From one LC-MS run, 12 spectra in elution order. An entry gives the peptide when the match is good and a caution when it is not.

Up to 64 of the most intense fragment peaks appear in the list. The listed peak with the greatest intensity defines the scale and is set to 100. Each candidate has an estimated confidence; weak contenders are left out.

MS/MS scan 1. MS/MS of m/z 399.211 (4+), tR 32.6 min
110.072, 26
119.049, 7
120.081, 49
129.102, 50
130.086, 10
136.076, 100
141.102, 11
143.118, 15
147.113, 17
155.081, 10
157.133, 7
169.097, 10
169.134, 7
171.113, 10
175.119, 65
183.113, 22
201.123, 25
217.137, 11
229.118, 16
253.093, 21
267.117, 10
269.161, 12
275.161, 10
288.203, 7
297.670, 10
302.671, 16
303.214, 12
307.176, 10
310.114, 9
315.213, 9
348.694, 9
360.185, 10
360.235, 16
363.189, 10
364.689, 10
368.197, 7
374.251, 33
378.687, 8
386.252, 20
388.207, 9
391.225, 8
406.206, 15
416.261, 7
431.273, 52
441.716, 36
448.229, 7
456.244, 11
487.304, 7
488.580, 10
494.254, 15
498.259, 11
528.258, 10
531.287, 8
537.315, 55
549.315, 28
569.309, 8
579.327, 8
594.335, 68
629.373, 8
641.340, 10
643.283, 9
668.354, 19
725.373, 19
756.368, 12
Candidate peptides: unassigned

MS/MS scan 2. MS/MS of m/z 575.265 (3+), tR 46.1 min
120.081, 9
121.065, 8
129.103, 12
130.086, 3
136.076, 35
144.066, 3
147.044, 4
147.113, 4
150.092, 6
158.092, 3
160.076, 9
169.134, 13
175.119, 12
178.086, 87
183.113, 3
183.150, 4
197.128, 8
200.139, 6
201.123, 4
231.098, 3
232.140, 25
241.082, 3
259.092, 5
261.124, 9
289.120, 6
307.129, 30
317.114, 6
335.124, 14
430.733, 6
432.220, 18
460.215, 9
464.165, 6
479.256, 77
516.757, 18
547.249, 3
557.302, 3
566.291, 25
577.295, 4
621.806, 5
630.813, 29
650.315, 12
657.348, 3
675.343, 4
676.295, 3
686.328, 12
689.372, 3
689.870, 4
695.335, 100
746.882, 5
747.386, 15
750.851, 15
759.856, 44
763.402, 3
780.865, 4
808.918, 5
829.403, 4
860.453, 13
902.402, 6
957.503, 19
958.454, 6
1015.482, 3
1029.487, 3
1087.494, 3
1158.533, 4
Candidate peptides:
1. [Acetyl]-YEEEVLSREDAEGR (likely)
Annotation:
y12^2 695.335
a1 178.086
y13^2 759.856
imm Y 136.076
a2 307.129
y11^2 630.813
y2 232.140
y10^2 566.291
y9^2 516.757
y4 432.220
y13-18^2 750.851
b2 335.124
y1 175.119
y12-18^2 686.328
y8^2 460.215
b3 464.165
b2-18 317.114
y8-17 902.402
internal EE 259.092
y11-18^2 621.806
internal LS 201.123
internal LS-18 183.113
internal EE-18 241.082
y1-17 158.092
y6 676.295
y5 547.249
y9-17 1015.482
internal EE-28 231.098

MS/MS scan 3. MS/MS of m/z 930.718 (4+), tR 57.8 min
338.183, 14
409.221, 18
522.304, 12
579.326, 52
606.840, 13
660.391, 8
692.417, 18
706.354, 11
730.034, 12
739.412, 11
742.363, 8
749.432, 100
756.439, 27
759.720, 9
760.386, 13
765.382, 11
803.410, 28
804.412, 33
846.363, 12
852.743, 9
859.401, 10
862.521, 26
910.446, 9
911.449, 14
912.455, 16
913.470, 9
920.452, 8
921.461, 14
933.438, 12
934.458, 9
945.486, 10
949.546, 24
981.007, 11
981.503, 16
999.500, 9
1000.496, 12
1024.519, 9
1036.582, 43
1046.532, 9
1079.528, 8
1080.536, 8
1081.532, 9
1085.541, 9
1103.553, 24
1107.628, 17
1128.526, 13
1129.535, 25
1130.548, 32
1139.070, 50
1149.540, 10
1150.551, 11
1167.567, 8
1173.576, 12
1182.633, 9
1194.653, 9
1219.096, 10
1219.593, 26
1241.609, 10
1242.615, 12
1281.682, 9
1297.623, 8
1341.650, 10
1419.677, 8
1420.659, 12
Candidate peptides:
1. LSGAGGAGGFRSQSLSRSNVASSAAC[Carbamidomethyl]SSASSLGLGLAYR picked at isotope +2 (probable)
PTMs: carbamidomethylation on C26 | Species: Homo sapiens | Residues whose order the peaks leave open: L1-A4, G5-V20, S23-A24, Y38-R39
Annotation:
y7 749.432
y5 579.326
b25^2 1139.070
y10 1036.582
y35^3 1130.548
b26^2 13C 1219.593
y8 862.521
b13-17 1129.535
y9 949.546
b24^2 1103.553
y3 409.221
y6 692.417
y11 1107.628
b21^2 13C 981.503
y2 338.183
b12-18 1000.496
y4 522.304
b21^2 981.007
b20^2 945.486
b26^2 1219.096
b29^2 1341.650
y13 1281.682
y12 1194.653
b25^3 759.720
b11-18 913.470
b22^2 1024.519
b31-18^2 1419.677
b28-17^2 1297.623

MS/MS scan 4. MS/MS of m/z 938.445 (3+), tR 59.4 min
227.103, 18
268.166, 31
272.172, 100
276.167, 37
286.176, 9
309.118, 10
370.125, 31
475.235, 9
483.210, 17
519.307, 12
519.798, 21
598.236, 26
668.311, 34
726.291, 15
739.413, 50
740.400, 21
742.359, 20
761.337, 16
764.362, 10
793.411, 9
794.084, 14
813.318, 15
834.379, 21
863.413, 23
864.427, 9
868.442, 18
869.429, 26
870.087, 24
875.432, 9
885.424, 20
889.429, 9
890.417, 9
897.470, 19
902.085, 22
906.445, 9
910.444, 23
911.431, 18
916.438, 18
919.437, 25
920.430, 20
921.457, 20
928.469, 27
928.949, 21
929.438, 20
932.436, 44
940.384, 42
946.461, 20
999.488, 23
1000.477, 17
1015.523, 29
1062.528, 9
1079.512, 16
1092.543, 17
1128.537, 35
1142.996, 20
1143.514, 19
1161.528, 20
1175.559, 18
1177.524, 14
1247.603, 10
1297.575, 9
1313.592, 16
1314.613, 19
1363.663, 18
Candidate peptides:
1. QASLKC[Carbamidomethyl]EASAVPAPDFEWYRDDTR picked at isotope +1 (possible)
Annotation:
p-17^3 932.436
y2 276.167
b11-17 1128.537
y15^2 919.437
y13^2 834.379
y19^2 1142.996

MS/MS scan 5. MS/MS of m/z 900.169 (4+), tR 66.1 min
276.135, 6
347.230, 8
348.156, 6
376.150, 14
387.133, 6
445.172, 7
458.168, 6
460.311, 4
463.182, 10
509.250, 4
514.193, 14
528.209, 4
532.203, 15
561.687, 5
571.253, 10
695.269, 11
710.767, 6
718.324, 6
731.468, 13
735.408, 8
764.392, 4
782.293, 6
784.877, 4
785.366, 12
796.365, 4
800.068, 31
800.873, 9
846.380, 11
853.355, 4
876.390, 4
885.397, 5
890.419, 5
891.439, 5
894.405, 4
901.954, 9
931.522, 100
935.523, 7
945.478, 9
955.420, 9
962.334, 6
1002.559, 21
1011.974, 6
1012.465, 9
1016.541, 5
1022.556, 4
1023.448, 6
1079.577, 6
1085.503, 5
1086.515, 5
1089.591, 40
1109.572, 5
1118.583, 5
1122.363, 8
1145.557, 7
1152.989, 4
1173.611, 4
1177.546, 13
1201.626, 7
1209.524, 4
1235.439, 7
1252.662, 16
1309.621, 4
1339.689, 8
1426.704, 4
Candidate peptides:
1. [Delta:H(2)C(2)]-KEC[Carbamidomethyl]ENC[Carbamidomethyl]DC[Carbamidomethyl]LQGFQLTHSLGGGTGSGM[Oxidation]GTLLISK (unlikely)
Annotation:
y7 731.468
b8 1122.363
y3 347.230
y9 935.523
b9 1235.439
b7 962.334
b11^2 710.767
y11 1079.577
y23-17^2 1109.572
b8^2 561.687
y10 1022.556
y4 460.311
b21^2 1209.524

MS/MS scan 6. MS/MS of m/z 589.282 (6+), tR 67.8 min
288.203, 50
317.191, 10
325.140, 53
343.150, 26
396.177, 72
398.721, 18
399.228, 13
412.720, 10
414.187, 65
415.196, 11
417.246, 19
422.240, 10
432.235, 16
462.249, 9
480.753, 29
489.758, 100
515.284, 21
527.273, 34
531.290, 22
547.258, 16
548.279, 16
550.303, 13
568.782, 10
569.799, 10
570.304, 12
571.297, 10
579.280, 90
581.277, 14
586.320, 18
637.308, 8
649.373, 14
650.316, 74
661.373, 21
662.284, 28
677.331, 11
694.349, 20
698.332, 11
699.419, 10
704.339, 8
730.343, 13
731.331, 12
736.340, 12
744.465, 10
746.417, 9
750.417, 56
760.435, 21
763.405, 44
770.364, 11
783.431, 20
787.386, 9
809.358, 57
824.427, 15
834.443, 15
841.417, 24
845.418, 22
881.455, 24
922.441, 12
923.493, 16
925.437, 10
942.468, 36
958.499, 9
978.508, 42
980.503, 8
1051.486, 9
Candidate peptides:
1. YPIEHGIITNWDDM[Oxidation]EKIWHH[Carbamidomethyl]TFYNELR (unlikely)
2. YPIEHGIITNWDDM[Oxidation]EKIWH[Carbamidomethyl]HTFYNELR (unlikely)
The doubt is over which residue is modified.
Annotation for the first candidate:
y2 288.203
y7 942.468
y6 841.417
y4 531.290
y5 694.349
y3 417.246
b8 923.493
y3-18 399.228
y10^2 730.343
y16^3 736.340
b10^2 13C 570.304
y5-17 677.331
y8^2 568.782
b10^2 569.799
y7-17 925.437
b8^2 462.249
y9^2 637.308

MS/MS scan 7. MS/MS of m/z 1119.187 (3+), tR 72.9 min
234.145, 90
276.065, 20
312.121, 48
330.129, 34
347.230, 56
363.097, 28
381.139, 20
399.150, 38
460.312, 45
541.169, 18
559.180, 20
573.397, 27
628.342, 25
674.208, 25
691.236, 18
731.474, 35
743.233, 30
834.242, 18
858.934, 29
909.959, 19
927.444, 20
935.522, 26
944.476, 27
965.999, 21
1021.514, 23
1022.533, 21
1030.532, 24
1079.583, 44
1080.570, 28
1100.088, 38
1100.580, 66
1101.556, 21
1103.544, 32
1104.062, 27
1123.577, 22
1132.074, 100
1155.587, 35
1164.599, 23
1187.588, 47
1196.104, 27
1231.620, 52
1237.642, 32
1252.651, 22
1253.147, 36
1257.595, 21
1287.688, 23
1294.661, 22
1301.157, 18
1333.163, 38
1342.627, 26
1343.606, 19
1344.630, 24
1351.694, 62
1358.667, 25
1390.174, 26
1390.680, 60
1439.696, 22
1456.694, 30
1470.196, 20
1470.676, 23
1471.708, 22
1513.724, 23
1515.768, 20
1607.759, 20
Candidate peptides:
1. EAESC[Carbamidomethyl]DC[Carbamidomethyl]LQGFQLTHS[Formyl]LGGGTGSGM[Oxidation]GTLLISK (possible)
2. EAESC[Carbamidomethyl]DC[Carbamidomethyl]LQGFQLTHS[Formyl]LGGGTGSGM[Oxidation]GTLLLSK (possible)
These differ only by I and L, which have the same mass.
Annotation for the first candidate:
y23^2 1132.074
y2 234.145
y15 1351.694
y27^2 13C 1390.680
y3 347.230
b3-18 312.121
y24-17^2 1187.588
y4 460.312
y11 1079.583
b4-18 399.150
y25^2 13C 1253.147
y7 731.474
b3 330.129
y13 1237.642
y18^2 858.934
internal SC[Carbamidomethyl]D 363.097
y5 573.397
y24^2 1196.104
y27^2 1390.174
y9 935.522
b6-18 674.208
y15-64 1287.688
y29^2 1513.724
y21-17^2 1021.514
y23-17^2 1123.577
y14 1294.661
y25^2 1252.651
y20^2 965.999
b5-18 559.180
internal C[Carbamidomethyl]D 276.065
y28^2 1470.196
b7-18 834.242

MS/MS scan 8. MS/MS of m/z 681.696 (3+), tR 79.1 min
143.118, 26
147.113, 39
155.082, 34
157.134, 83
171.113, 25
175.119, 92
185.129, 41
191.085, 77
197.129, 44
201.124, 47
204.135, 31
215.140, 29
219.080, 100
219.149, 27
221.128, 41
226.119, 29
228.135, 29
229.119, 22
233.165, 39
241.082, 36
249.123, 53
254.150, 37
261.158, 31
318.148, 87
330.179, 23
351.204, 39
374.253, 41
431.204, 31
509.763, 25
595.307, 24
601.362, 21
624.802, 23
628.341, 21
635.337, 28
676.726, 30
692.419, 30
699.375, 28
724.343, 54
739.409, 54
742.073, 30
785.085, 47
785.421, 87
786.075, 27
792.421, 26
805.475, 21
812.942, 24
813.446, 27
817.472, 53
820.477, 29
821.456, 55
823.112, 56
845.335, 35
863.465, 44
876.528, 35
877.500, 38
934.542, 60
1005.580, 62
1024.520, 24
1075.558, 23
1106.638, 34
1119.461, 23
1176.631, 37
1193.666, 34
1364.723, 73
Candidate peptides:
1. M[Oxidation]AVTFIGNSTAIQ[Deamidated]ELFKR (confident)
PTMs: oxidation on M1 and deamidation on Q13 | Species: Homo sapiens | Residues whose order the peaks leave open: M1-A2, G7-N8, E14-K17
Annotation:
b2 219.080
y1 175.119
b3 318.148
a2 191.085
y12 1364.723
y8 1005.580
y7 934.542
y6 821.456
y13^2 739.409
y15^2 863.465
y10-17 1176.631
b3-64 254.150
b2-64 155.082
y10 1193.666
y9 1106.638
y5 692.419
y14^2 13C 813.446
y14^2 812.942

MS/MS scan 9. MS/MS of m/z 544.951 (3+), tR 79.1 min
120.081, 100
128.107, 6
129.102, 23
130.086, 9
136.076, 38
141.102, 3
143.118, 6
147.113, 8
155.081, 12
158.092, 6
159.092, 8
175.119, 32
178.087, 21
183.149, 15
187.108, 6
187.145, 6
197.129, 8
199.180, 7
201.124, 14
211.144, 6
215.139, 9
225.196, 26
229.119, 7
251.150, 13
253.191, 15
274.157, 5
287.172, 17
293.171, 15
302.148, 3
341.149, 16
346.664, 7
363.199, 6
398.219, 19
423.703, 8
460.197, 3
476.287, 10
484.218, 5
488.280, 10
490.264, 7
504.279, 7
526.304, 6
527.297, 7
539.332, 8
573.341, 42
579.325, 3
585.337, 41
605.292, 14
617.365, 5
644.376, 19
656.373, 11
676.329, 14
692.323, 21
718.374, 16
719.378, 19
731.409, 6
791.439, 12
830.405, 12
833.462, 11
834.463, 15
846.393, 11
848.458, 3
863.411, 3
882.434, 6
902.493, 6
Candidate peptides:
1. LHFFMPGFAPLT[Formyl]AR (likely)
Annotation:
imm F 120.081
y5 585.337
y1 175.119
b3 398.219
y5^2 293.171
b5 676.329
b2 251.150
b7 830.405
y6 656.373
y4 488.280
y1-17 158.092
internal PGF 302.148

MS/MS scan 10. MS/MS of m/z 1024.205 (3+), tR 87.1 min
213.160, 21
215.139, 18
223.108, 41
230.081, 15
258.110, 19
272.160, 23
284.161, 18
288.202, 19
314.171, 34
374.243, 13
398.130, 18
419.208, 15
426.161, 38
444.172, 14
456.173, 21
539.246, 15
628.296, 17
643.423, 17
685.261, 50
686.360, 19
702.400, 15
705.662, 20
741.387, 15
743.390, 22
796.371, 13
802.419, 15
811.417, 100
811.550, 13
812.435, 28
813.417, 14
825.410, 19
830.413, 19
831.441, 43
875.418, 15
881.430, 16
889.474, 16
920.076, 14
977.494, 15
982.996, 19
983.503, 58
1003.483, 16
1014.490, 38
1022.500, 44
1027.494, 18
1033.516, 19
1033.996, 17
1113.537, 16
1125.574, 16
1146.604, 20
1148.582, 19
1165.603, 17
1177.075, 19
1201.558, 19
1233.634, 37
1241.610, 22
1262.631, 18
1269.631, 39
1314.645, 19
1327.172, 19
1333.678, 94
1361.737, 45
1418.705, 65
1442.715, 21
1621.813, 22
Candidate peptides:
1. AIEQADLLQEDAKEAETPRSVLEEIGLT picked at isotope +2 (likely)
Annotation:
b24^2 1333.678
b26^2 1418.705
y23-18^2 1269.631
b3 314.171
y3-18 272.160
y26^2 1442.715
y2-18 215.139
b6 628.296
b7 741.387
b15^2 813.417
internal EQAD 444.172

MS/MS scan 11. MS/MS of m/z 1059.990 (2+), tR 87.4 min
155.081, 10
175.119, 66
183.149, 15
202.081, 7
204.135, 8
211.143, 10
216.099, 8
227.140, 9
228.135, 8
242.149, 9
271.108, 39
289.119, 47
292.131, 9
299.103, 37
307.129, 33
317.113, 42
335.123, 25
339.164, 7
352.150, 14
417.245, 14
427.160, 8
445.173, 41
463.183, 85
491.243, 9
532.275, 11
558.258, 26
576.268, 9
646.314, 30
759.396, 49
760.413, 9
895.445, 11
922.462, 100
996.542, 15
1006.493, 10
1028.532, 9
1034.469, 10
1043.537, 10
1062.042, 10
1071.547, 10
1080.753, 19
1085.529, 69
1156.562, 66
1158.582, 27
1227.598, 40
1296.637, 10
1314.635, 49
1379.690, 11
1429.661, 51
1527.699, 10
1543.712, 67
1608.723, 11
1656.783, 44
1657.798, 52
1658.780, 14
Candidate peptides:
1. [Acetyl]-EYQLNDSAAYYLNDLER (possible)
Annotation:
y7 922.462
b3 463.183
y8 1085.529
y13 1543.712
y1 175.119
y9 1156.562
y14 13C 1657.798
y12 1429.661
y11 1314.635
y6 759.396
y14 1656.783
b2-18 317.113
b3-18 445.173
y10 1227.598
a2 307.129
y5 646.314
b4-18 558.258
b2 335.123
y3 417.245
y4 532.275
y11-18 1296.637
internal QL 242.149
b4 576.268
internal YQ 292.131
internal LN 228.135

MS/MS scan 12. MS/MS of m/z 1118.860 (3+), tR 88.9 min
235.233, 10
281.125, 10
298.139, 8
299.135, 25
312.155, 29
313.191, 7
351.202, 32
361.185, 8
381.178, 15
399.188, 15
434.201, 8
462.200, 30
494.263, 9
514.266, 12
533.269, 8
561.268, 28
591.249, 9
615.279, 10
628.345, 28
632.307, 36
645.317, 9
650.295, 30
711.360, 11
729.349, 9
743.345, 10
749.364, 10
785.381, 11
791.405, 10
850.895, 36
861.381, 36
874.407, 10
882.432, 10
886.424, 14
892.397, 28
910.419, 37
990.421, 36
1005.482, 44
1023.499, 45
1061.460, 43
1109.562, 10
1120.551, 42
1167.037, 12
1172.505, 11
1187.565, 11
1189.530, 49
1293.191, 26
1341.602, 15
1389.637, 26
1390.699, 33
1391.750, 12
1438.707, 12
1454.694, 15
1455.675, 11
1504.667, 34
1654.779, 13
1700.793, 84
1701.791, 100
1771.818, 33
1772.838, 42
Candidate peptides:
1. SLTTGETGYIPSNYVAPVDSIQAEEW[Dioxidation]YFGK (possible)
Annotation:
y14 13C 1701.791
y14 1700.793
y9 1189.530
b10 1023.499
b10-18 1005.482
y8 1061.460
b11 1120.551
b9 910.419
internal PSNYVA 632.307
y7 990.421
y14^2 850.895
y6 861.381
y12 1504.667
y15 1771.818
y3 351.202
internal PSNY 462.200
internal PVD 312.155
b9-18 892.397
internal PSNYV 561.268
y11 1389.637
internal PSN 299.135
internal PVDS 399.188
y15^2 886.424
b16 1654.779
y4 514.266
y9-17 1172.505
internal PSN-18 281.125
b8-18 729.349

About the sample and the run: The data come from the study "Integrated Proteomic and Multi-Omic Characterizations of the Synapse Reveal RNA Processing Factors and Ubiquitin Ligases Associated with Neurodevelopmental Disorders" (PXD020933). The study's record names Homo sapiens and Mus musculus. The study maps the composition of the excitatory synapse by proteomics of postsynaptic density (PSD) preparations from human iPSC-derived induced neurons and third-trimester fetal human cortex. It also maps the interactors of the neurodevelopmental disorder proteins CUL3 and DDX3X by immunoprecipitation from adult mouse cortex, with IgG as control. The sample: strain: hiPSC-derived induced neurons; material: induced neurons; time: 3 weeks; extract: postsynaptic density fraction. The digesting enzyme was trypsin. MS/MS on Q Exactive, fragmentation by HCD.